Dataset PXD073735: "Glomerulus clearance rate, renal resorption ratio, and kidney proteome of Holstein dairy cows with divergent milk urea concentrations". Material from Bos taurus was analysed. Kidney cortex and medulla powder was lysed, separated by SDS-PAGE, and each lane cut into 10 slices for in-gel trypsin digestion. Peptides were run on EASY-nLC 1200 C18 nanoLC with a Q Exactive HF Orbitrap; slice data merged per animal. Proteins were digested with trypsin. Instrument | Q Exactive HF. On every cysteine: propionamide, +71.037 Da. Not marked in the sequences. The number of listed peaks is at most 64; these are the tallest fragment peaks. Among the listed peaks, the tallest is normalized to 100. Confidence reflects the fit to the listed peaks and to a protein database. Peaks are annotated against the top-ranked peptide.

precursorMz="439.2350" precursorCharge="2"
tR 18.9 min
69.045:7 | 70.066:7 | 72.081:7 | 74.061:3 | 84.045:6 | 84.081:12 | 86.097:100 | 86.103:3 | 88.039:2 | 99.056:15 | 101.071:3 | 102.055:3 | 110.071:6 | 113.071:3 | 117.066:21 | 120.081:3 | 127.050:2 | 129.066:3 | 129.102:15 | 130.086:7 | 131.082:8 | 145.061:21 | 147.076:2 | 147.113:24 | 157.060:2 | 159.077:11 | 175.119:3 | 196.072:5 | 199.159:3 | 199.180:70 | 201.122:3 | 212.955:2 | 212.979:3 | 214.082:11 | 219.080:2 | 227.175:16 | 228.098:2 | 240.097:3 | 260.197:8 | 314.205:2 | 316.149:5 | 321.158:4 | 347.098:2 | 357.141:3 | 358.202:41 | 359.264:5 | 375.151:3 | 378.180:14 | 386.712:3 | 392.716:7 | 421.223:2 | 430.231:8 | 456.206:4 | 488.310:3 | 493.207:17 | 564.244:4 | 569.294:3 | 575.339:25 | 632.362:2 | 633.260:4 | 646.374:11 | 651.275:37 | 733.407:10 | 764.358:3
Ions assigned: 147.11 (y1) | 260.20 (y2) | 359.26 (y3) | 488.31 (y4) | 575.34 (y5) | 646.37 (y6) | 733.41 (y7) | 145.06 (b2) | 129.10 (y1-H2O) | 130.09 (y1-NH3) | 358.20 (y7-H2O 2+) | 127.05 (b2-H2O) | 214.08 (b3-H2O) | 117.07 (a2) | 430.23 (prec-H2O 2+) | 131.08 (SA-CO internal) | 159.08 (SA internal) | 316.15 (SEV internal) | 375.15 (SASE internal) | 72.08 (V immonium) | 84.05 (E-H2O immonium) | 84.08 (K-NH3 immonium) | 86.10 (L/I immonium) | 102.06 (E immonium)
Top candidate: GSSASEVLK
How sure: confident
Modifications: none
Calculated mass: 876.4553 Da
Precursor error: +0.2 ppm
Explained intensity: 57%
Bond coverage: 7 of 8
From protein: Solute carrier family 25 member 3 (SLC25A3, P12234)
Protein positions: 296-304
Protein's organism: Bos taurus
Measured neutral mass: 876.455 Da